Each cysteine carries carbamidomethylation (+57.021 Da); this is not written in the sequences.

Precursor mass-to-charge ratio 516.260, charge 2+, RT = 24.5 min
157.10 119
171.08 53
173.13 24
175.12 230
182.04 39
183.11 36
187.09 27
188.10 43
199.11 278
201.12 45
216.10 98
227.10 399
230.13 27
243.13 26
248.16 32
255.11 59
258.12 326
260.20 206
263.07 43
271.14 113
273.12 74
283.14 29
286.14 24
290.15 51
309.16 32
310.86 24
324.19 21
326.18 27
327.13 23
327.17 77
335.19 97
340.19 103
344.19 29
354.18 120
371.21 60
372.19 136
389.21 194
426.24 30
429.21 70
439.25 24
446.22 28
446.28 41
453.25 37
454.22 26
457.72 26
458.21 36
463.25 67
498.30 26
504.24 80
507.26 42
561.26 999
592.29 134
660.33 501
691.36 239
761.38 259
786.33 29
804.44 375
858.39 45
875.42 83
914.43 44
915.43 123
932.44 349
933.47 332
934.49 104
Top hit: VGNTVGDVDR (high, 99%)
Modifications: none | Formula: C41H70N14O17 | Protein match: Xaa-pro dipeptidase (pepQ, O67493) | Residues: 255-264 | Residues whose order the peaks leave open: none
Annotated peaks:
ion	m/z
y_1	175.12
y_2	290.15
y_3	389.21
y_4	504.24
y_5	561.26
y_6	660.33
y_7	761.38
y_8	875.42
y_9	932.44
b_2	157.10
b_3	271.14
b_4	372.19
y_2-NH3	273.12
y_3-H2O	371.21
y_8-NH3	858.39
y_8-H2O++	429.21
y_9-H2O	914.43
y_9-H2O++	457.72
y_9-NH3++	458.21
b_4-H2O	354.18
b_5-H2O	453.25
a_4	344.19
int(TV-CO)	173.13
int(TV-H2O)	183.11
int(NT-CO)	188.10
int(TV)	201.12
int(NT)	216.10

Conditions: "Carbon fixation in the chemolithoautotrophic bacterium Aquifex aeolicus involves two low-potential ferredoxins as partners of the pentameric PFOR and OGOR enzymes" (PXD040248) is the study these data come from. Material from Aquifex aeolicus was analysed. Protein cleavage by trypsin. Instrument used: Q Exactive. Fragmentation used: HCD.